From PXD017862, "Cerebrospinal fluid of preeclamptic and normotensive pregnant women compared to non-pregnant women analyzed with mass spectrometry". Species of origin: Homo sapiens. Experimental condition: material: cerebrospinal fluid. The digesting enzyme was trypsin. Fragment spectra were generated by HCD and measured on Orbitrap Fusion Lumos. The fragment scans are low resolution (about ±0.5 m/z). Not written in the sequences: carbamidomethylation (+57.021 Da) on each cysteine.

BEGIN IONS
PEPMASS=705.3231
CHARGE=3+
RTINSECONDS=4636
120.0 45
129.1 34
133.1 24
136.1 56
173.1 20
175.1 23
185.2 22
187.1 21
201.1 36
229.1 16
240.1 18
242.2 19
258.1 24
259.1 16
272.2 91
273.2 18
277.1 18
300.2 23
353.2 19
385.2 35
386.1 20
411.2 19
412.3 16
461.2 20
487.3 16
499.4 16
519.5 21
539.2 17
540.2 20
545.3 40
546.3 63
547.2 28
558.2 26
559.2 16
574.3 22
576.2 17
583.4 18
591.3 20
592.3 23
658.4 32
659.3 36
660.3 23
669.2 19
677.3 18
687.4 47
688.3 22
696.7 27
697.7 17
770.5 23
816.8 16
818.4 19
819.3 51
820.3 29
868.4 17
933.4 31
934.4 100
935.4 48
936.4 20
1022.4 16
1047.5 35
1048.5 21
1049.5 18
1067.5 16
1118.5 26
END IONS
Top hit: unknown
Observed mass: 2112.947 Da